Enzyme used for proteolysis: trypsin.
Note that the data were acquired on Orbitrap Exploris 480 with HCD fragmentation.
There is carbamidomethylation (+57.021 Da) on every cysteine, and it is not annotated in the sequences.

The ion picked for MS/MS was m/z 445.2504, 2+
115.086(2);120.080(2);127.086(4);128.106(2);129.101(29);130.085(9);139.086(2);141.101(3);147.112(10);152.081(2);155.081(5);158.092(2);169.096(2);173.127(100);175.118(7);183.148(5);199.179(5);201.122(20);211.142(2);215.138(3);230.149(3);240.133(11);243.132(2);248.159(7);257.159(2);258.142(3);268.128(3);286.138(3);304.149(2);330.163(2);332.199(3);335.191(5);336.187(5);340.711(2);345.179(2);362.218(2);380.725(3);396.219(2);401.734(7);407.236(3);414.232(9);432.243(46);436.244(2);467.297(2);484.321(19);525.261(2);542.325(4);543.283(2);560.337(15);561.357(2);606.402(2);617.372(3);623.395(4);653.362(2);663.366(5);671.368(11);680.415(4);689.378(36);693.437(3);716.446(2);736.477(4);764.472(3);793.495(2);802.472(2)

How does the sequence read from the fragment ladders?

Neutral mass 888.486 Da (precursor m/z 445.2504, 2+).

Start at 19.018 (water plus a proton) and follow the y series from the C-terminus:
y1 147.112: +128.094 = K
y2 248.159: +101.047 = T
y3 335.191: +87.032 = S
y4 432.243: +97.052 = P
y5 560.337: +128.094 = K
y6 689.378: +129.041 = E
Last y -> MH+ (whole peptide): 200.12 = a gap, perhaps L/I + S, or T + V

b series, N-terminal residue first, counted from a proton (1.007):
b2 201.122: +200.115 = a gap, perhaps L/I + S, or T + V
b3 330.163: +129.041 = E

Sequence with mass gaps: {200.115}EKPSTK.

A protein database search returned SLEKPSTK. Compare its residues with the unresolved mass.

Gap 200.115 -> SL (200.116)
Peptide mass: 888.492 Da (calculated).

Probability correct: 99%
Fragment assignments: 129.101 -> y1-H2O, 130.085 -> y1-NH3, 147.112 -> y1, 173.127 -> a2, 201.122 -> b2, 215.138 -> LE-CO internal, 230.149 -> y2-H2O, 240.133 -> EK-H2O internal, 243.132 -> LE internal, 248.159 -> y2, 258.142 -> EK internal, 268.128 -> PST-H2O internal, 286.138 -> PST internal, 330.163 -> b3, 335.191 -> y3, 336.187 -> y6-H2O++, 401.734 -> y7++, 414.232 -> y4-H2O, 432.243 -> y4, 436.244 -> prec-H2O++, 542.325 -> y5-H2O, 560.337 -> y5, 671.368 -> y6-H2O, 689.378 -> y6